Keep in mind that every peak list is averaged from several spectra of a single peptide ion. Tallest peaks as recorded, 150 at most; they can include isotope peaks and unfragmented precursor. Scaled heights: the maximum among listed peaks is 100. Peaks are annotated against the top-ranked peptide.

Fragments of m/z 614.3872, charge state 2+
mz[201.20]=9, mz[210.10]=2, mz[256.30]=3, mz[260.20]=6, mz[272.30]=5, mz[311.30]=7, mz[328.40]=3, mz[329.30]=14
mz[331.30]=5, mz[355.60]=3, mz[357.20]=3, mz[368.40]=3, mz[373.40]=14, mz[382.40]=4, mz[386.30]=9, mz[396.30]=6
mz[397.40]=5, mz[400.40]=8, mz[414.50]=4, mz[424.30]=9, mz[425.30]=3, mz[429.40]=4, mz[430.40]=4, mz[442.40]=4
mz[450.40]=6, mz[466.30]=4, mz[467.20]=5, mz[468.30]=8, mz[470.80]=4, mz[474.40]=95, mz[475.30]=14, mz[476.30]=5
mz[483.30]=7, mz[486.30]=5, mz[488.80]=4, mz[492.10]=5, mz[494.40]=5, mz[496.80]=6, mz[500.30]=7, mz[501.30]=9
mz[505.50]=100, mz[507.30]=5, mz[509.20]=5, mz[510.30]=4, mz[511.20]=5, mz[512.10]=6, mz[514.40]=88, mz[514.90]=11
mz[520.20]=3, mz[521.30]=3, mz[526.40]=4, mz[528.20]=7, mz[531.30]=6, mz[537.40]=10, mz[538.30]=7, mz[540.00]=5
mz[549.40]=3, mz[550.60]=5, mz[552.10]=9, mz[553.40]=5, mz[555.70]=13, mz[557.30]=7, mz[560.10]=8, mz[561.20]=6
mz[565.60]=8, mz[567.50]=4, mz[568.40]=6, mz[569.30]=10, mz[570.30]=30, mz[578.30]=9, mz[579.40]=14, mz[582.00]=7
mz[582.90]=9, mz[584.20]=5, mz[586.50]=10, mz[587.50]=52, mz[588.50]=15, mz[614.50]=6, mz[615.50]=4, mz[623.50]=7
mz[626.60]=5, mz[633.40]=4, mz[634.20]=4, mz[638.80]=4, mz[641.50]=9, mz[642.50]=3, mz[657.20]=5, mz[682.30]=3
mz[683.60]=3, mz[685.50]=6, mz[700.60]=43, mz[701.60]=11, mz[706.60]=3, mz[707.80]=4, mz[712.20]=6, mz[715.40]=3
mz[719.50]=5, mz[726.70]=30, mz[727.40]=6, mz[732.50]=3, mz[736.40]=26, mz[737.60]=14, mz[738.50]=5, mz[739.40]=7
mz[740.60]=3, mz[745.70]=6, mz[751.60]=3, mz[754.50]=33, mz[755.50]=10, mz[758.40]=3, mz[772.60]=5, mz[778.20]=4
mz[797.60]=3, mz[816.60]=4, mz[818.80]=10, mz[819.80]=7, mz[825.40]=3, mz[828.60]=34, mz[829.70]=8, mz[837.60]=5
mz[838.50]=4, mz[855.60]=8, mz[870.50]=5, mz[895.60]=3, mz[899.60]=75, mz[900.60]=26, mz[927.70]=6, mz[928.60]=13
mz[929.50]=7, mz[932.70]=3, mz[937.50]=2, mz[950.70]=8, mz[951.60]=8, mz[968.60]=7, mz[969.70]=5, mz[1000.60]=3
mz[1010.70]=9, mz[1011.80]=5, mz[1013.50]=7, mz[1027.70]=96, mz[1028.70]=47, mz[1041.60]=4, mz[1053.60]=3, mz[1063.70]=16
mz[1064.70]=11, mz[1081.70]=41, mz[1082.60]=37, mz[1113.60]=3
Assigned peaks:
1027.70  y_9
474.40  y_4
514.40  y_9++
899.60  y_8
587.50  y_5
1028.70  y_9 M+1
700.60  y_6
1081.70  b_10
828.60  y_7
754.50  b_7
900.60  y_8 M+1
736.40  b_7-H2O
1063.70  b_10-H2O
588.50  y_5 M+1
329.30  b_3
737.60  b_7-H2O M+1
373.40  y_3
475.30  y_4 M+1
701.60  y_6 M+1
755.50  b_7 M+1
201.20  b_2
641.50  b_6
1010.70  y_9-NH3
950.70  b_9-H2O
855.60  b_8
829.70  y_7 M+1
968.60  b_9
311.30  b_3-H2O
623.50  b_6-H2O
260.20  y_2
837.60  b_8-H2O
1011.80  y_9-NH3 M+1
969.70  b_9 M+1
642.50  b_6 M+1
Plausible peptides:
  TVQAQILTLLK | 99%
Molecular formula: C56H102N14O16
Monoisotopic mass: 1226.7598 Da
Matched intensity: 52%
Backbone bonds with an ion: 9 of 10
Source protein: Uncharacterized ABC transporter ATP-binding protein YejF (yejF, P33916)
Protein positions: 459-469
Organism: Escherichia coli

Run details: The sample material stems from Escherichia coli. Fragmentation technique: CID. Low-resolution MS/MS; allow 0.5 m/z on fragment masses.